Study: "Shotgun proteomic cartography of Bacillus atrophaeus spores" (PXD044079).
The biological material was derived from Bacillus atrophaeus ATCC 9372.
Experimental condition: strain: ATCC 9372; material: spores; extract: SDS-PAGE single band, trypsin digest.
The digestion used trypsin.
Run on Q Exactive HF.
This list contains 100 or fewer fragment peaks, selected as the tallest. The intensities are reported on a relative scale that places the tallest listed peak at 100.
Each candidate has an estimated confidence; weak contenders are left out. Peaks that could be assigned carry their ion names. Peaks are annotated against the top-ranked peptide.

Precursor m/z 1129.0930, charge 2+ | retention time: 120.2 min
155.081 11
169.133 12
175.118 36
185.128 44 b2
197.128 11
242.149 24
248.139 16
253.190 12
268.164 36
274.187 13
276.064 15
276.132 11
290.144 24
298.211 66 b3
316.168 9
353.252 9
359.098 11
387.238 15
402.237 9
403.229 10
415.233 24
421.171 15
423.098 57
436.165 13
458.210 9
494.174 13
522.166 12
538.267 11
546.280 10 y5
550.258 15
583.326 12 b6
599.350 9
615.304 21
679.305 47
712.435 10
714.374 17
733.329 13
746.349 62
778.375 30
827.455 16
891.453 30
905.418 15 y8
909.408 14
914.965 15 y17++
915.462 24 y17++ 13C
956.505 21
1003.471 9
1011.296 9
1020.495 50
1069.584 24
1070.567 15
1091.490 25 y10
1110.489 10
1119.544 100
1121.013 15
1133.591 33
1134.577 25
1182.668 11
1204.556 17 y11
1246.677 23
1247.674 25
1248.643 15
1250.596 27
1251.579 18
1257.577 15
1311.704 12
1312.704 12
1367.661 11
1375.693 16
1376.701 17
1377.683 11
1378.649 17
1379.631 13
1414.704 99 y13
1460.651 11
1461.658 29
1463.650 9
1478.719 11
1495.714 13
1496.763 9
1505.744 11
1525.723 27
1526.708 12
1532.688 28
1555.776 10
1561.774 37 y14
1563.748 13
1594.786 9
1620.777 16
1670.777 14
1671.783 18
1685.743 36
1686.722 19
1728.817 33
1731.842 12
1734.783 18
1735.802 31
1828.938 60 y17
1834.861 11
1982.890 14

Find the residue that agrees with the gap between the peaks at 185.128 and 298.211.
A difference of 113.083 is observed; it matches leucine or isoleucine (L/I), residue mass 113.084.

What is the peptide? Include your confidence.
IAIMPGIFPIIADTEEEAQAK (confident, 99%)

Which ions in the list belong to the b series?
b2, b3 and b6.